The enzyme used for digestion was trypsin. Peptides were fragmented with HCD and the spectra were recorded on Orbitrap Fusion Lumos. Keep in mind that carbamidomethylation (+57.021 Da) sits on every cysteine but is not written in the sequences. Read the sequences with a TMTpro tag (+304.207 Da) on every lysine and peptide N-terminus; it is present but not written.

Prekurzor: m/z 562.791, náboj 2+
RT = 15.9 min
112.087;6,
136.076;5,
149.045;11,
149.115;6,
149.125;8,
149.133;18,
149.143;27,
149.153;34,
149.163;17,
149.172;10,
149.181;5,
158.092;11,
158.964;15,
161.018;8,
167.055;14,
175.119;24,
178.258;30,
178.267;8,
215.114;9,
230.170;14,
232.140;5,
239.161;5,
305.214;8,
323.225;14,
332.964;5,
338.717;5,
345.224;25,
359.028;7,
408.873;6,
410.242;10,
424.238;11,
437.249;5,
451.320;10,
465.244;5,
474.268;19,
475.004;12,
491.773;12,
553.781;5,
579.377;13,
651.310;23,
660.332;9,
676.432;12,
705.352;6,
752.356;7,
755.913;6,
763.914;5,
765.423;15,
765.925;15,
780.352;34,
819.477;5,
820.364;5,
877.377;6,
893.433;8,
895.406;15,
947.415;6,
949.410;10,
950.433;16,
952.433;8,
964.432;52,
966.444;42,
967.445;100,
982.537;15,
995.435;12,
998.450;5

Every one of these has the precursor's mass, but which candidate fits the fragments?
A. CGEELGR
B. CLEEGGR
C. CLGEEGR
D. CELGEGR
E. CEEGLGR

The answer is CGEELGR, option A. b and y ions matched to peaks: 9 for A, 5 for B, 5 for C, 5 for D and 7 for E.

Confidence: confident
Labelled peaks:
mz,ion
780.35,b4
345.22,y3
175.12,y1
651.31,b3
474.27,y4
158.09,y1-NH3
660.33,y6
215.11,y2-NH3
893.43,b5
305.21,whole tag
752.36,a4
112.09,Imm-R-NH3
553.78,precursor-H2O²⁺
465.24,b1
437.25,a1
232.14,y2